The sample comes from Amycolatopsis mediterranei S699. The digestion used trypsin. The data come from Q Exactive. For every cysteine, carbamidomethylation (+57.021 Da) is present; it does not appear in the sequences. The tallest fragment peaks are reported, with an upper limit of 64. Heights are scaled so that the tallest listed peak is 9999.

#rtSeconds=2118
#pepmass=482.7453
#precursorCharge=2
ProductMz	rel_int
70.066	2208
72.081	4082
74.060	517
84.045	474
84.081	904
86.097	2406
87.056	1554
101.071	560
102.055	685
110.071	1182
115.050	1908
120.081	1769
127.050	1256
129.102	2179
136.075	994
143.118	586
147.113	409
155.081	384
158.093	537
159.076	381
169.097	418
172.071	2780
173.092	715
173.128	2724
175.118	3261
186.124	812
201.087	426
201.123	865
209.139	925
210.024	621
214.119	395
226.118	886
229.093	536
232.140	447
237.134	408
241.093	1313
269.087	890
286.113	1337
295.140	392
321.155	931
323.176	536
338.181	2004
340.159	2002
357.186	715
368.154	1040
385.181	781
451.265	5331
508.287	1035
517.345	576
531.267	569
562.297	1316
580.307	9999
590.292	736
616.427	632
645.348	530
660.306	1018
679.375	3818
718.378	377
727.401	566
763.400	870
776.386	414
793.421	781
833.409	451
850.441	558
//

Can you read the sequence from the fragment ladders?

The precursor appears at m/z 482.7453 with charge 2+; its neutral mass is 963.476 Da.

y ladder from the C-terminus, baseline water + proton = 19.018:
y1 175.118: +156.100 = R
y2 338.181: +163.063 = Y
y3 451.265: +113.084 = L/I
y4 580.307: +129.042 = E
y5 679.375: +99.068 = V
y6 793.421: +114.046 = N
y7 850.441: +57.020 = G
Remaining mass between the last y ion and MH+: 114.04 = maybe N, or G + G

b series (read from the N-terminus; start 1.007, a proton):
b(n) 115.050: +114.043 = maybe N, or G + G
b(n) 172.071: +57.021 = G
b(n) 286.113: +114.042 = N
b(n) 385.181: +99.068 = V

So far the sequence reads [114.043]GNVELYR, with masses in place of the unread parts. Mass does not tell L from I, so L stands for either.

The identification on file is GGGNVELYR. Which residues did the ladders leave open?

GG accounts for the 114.043 gap (calc. 114.043).
Peptide mass: 963.477 Da (calculated).

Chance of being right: 99%
Explained peaks: y1 175.118, y2 338.181, y3 451.265, y4 580.307, y5 679.375, y6 793.421, y7 850.441, b2 115.050, b3 172.071, b4 286.113, b5 385.181, y1-NH3 158.093, y2-NH3 321.155, y4-H2O 562.297, y6-NH3 776.386, y7-NH3 833.409, b4-NH3 269.087, b5-NH3 368.154, a2 87.056, a5 357.186, int(NV-CO) 186.124, int(NV) 214.119, int(GGN) 229.093, immonium V 72.081, immonium E-H2O 84.045, immonium L/I 86.097, immonium E 102.055, immonium Y 136.075